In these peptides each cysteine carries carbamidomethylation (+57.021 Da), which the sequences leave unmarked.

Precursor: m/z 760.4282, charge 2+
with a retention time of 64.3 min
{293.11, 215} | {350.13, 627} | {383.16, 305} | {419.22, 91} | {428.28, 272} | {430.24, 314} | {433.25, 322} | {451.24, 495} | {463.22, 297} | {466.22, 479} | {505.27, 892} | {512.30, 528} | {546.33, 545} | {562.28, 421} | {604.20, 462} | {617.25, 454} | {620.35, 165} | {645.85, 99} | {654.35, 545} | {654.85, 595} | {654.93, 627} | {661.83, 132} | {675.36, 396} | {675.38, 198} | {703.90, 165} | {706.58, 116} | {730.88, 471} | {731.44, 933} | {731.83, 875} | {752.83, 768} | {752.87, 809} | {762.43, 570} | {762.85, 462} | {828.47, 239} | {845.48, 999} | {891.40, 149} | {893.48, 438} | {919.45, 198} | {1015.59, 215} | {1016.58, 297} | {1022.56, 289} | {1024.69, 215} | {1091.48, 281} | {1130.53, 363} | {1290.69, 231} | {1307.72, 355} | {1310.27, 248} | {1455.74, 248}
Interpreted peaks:
y7	731.44
y8 +N	845.48
y10 +GL	1015.59
y12^2 +YE	654.35
y13^2 +V	703.90
b4	505.27
b5 +G	562.28
b6 +L	675.38
y8-17	828.47
y12-17	1290.69
YEG internal	350.13
YEGL internal	463.22
y12^2 13C	654.85
Match: IVYEGLNGTILTAR - low, 45%; else IVYEGLNGTIITAR - low, 45%
Measured neutral mass: 1518.842 Da

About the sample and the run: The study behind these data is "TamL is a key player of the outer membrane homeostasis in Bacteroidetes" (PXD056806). Taxonomy: Flavobacterium johnsoniae. Experimental condition: medium: CYE medium. enzyme=trypsin. Acquisition was done on timsTOF Pro.